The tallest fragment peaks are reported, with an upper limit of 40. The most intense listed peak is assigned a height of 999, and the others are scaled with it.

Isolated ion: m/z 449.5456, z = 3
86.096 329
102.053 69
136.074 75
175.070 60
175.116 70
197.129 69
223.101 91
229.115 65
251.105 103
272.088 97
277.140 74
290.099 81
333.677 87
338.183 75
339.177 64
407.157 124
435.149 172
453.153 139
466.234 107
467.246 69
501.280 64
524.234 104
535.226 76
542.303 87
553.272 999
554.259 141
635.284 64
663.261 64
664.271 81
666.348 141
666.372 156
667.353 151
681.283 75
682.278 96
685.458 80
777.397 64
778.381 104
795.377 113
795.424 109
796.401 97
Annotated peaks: 553.272 is y4+, 86.096 is Imm-L/I, 435.149 is b4-H2O+, 666.348 is y5+, 453.153 is b4+, 466.234 is y3+, 778.381 is y6-NH3+, 272.088 is b3-H2O+, 333.677 is y5++, 290.099 is b3+, 136.074 is Imm-Y, 681.283 is b6+, 338.183 is y2+, 277.140 is y4++, 175.116 is y1+, 102.053 is Imm-E, 229.115 is internal-VE, 777.397 is y6-H2O+, 663.261 is b6-H2O+, 175.070 is a2+
Candidate peptides:
1. SDSYVELSQYR - 0.99
Mods: none
Precursor error: -0.0 ppm
Bond coverage: 7 of 10
Source protein: Nuclear cap-binding protein subunit 2 (NCBP2, P52298)
Location: 11-21
Taxon: Homo sapiens
Order taken from the database: S1-S3, V5-E6

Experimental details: This one is from Homo sapiens. The sample: strain: 414C2 induced pluripotent stem cell line; material: cells. The sample was digested using trypsin. Source instrument: TripleTOF 5600.